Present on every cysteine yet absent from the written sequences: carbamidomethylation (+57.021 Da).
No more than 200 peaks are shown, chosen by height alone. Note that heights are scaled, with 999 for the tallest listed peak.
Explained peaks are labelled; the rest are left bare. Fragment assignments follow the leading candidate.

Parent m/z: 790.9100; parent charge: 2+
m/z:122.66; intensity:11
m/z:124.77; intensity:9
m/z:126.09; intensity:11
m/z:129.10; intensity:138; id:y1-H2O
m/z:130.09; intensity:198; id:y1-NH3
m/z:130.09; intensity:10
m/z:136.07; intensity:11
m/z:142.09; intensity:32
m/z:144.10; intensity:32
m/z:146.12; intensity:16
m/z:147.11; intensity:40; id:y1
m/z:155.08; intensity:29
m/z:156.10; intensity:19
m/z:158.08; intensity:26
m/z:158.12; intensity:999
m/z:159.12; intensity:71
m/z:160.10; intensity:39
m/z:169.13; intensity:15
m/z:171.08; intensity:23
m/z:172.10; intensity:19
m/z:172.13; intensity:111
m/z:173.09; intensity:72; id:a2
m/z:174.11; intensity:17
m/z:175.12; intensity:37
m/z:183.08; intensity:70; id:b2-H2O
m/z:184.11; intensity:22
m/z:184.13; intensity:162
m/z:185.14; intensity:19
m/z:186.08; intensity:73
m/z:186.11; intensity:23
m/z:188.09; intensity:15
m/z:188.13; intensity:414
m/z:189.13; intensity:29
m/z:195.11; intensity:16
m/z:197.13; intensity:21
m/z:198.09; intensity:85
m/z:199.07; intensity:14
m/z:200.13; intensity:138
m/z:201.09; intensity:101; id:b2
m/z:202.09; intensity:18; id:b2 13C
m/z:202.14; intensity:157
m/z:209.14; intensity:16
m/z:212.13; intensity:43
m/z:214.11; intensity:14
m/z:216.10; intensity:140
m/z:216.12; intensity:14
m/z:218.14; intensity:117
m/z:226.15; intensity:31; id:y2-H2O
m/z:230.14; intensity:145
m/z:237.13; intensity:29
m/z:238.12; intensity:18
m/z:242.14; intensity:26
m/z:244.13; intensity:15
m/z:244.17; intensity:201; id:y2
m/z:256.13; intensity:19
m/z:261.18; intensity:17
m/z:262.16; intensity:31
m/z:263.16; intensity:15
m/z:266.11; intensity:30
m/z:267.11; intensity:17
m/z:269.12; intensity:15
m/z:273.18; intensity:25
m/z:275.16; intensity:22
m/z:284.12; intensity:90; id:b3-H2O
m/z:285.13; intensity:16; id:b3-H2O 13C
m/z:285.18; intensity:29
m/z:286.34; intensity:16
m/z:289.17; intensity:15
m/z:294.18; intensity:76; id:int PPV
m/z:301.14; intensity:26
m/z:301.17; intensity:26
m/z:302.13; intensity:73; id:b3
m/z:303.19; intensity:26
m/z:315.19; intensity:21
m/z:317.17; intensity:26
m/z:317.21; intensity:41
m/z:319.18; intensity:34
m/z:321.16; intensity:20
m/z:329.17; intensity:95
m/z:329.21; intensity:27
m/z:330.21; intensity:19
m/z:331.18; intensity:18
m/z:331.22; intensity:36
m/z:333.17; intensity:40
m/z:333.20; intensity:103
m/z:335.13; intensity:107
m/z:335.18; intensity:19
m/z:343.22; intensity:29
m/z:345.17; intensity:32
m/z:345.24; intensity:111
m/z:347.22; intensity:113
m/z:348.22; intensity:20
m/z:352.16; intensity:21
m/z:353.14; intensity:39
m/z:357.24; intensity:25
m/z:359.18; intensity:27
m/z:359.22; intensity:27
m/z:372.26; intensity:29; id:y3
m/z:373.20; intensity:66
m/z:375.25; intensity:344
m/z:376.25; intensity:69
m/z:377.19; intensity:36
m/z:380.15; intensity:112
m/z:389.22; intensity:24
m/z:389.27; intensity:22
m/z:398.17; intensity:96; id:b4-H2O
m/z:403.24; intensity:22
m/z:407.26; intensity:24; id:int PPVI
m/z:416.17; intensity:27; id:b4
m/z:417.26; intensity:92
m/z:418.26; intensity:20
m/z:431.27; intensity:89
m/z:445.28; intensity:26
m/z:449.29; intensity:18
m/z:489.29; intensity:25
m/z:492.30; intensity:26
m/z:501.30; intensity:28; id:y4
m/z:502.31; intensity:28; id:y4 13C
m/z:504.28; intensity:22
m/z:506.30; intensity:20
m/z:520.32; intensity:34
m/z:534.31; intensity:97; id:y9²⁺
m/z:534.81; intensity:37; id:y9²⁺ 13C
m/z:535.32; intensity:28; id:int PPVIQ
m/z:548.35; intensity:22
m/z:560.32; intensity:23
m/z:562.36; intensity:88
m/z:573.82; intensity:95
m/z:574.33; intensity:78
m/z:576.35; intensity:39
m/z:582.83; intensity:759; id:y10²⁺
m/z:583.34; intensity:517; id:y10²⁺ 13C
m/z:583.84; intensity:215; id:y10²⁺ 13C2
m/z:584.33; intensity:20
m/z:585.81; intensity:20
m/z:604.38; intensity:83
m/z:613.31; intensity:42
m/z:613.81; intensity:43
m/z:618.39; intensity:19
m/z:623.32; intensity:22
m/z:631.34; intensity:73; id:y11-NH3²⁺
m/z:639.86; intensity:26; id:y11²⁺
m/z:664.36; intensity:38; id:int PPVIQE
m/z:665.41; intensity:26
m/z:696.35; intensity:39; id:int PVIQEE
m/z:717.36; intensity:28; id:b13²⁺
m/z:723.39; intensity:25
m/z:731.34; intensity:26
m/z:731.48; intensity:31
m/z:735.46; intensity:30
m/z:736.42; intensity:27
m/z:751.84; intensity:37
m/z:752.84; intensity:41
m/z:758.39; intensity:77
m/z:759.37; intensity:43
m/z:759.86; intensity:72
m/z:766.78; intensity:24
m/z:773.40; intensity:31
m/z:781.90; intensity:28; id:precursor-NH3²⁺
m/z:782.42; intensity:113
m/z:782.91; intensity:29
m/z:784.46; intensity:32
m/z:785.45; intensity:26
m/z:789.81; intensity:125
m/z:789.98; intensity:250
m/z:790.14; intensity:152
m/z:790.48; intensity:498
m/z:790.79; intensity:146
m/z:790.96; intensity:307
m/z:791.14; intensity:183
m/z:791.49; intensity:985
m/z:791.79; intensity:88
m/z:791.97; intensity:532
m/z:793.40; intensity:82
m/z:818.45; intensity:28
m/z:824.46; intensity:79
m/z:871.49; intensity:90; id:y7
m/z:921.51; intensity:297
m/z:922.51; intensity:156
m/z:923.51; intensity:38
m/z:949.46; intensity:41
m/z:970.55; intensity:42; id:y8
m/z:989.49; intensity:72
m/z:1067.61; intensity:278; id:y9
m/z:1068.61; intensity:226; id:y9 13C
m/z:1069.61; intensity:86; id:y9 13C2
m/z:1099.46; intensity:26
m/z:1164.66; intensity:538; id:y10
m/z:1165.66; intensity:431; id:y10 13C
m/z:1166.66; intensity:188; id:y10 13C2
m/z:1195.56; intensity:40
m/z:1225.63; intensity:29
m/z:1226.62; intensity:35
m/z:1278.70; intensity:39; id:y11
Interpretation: EATNPPVIQEEKPK at M+1
Match probability: 0.85
Competing matches: none
Modifications: none | Calculated mass: 1578.8253 Da | Cleavages seen: 10 of 13 | Protein: Protein disulfide-isomerase A3 (PDIA3, P30101) | Protein positions: 483-496 | Order taken from the database: E1-A2, I8-E10

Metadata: The sample was obtained from Homo sapiens. Sample conditions: run type: fraction series; strain: HEK293; material: cells; dose: 250 µg peptide; fraction: 03. Enzyme used for proteolysis: trypsin. The technique used to fragment the peptides was HCD.